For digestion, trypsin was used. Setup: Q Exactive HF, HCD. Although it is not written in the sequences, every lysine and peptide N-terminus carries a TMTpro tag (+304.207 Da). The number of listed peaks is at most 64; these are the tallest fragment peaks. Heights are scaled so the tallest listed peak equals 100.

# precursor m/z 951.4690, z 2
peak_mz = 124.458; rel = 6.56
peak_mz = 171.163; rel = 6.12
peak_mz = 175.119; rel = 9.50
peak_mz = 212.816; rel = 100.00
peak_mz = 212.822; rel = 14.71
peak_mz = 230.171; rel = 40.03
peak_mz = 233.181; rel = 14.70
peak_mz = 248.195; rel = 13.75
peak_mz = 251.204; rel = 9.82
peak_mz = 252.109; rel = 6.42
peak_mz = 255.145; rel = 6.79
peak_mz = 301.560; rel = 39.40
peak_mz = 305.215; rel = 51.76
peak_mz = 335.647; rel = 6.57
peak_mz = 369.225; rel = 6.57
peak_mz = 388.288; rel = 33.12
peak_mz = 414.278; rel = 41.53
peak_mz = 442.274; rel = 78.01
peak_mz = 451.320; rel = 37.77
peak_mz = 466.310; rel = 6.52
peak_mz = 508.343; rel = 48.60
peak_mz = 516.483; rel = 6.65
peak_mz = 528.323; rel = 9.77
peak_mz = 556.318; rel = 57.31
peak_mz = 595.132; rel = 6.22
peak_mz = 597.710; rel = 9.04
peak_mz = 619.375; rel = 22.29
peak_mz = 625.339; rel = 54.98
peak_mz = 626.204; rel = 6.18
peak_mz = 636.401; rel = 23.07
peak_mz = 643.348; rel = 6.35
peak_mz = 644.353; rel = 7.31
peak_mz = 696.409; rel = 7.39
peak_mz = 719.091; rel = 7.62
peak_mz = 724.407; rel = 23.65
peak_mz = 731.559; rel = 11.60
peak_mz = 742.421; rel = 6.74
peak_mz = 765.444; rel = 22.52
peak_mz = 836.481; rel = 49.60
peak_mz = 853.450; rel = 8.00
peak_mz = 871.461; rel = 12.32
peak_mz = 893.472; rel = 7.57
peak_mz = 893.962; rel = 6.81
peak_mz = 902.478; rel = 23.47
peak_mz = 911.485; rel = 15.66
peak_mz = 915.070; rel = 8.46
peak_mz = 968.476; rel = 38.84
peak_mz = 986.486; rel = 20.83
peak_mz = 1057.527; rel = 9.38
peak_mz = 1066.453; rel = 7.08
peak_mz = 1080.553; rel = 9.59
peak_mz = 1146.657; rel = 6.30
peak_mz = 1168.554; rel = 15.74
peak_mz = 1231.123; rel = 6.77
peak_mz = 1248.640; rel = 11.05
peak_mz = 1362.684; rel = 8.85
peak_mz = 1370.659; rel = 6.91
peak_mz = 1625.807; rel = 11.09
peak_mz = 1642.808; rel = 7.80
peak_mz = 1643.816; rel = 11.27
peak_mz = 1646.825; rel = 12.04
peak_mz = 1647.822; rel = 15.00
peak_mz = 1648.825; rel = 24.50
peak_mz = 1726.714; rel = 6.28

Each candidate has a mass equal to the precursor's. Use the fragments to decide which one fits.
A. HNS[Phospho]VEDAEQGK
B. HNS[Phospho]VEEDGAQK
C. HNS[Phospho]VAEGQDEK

A (HNS[Phospho]VEDAEQGK). Count of matched b and y ions: 9 for A, 4 for B and 4 for C.

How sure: very strong
Annotated peaks: b1 442.274, b2 556.318, b3-H3PO4 625.339, tag ion 305.215, y5 836.481, y2 508.343, a1 414.278, b6-H3PO4 968.476, y1 451.320, b4-H3PO4 724.407, precursor-H3PO4^2 902.478, y3 636.401, y4 765.444, y3-NH3 619.375, b8-H3PO4 1168.554, y9-H3PO4 1248.640, a2 528.323, y7 1080.553, y10-H3PO4 1362.684, b5-H3PO4 853.450, b6 1066.453